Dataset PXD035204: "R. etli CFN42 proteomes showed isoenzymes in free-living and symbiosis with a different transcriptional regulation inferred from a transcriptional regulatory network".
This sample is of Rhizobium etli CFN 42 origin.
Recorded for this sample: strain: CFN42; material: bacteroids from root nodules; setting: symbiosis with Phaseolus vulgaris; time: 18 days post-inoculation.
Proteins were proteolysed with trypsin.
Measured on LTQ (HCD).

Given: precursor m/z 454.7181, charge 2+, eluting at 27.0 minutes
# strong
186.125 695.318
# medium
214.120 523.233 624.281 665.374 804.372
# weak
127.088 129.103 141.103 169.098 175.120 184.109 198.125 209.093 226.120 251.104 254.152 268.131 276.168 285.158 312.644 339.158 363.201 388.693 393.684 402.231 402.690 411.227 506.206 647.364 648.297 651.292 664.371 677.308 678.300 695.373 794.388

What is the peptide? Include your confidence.
NVATC[Carbamidomethyl]STR
Chance of being right: 0.99

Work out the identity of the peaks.
y6 at 695.318; a2 at 186.125; y5 at 624.281; b2 at 214.120; y4 at 523.233; y6-18 at 677.308; y3 at 363.201; b3 at 285.158; y1 at 175.120; y7 at 794.388; y6-18^2 at 339.158; y4-17 at 506.206; b3-17 at 268.131; y7-18^2 at 388.693; y5^2 at 312.644; y2 at 276.168